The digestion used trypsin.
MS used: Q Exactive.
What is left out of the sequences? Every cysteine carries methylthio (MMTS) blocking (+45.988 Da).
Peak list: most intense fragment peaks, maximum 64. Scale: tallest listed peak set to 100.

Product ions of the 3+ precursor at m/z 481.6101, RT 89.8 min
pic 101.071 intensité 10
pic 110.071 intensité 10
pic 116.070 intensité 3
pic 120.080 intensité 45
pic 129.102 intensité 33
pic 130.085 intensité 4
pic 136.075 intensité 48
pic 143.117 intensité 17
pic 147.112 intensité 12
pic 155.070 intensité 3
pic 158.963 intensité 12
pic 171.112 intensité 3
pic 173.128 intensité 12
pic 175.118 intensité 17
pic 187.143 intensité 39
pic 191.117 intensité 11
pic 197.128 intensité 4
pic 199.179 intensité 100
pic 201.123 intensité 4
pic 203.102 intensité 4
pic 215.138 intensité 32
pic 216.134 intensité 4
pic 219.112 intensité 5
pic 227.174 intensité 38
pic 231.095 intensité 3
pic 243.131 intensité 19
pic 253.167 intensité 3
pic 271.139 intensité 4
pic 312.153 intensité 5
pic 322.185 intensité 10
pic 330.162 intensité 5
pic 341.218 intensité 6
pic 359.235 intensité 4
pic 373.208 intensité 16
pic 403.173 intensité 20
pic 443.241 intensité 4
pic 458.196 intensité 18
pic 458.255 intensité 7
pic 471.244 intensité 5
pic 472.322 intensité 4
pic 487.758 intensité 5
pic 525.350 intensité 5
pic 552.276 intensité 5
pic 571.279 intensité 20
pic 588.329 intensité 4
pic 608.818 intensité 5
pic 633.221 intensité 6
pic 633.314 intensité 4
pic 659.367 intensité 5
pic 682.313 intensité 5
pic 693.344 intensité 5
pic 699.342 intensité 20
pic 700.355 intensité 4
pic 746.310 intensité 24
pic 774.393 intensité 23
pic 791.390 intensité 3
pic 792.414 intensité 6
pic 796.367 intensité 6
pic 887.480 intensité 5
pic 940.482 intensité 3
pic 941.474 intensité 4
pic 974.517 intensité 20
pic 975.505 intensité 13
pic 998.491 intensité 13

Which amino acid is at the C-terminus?
K = lysine.

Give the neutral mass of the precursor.
Taking the proton mass 1.00728 off the m/z and then multiplying by 3 gives 1441.808 Da.

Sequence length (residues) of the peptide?
A total of 13 residues.

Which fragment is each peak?
y1-H2O 129.102; y1-NH3 130.085; y1 147.112; a2 199.179; b2 227.174; int LES-H2O 312.153; int LES 330.162; y3 373.208; y9(2+) 487.758; y10(2+) 552.276; y5 588.329; y11(2+) 608.818; y6 659.367; y7 774.393; y8 887.480; y9 974.517

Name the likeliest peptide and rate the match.
LLLESIDASKPEK
Conf.: almost certain
Competing matches: none found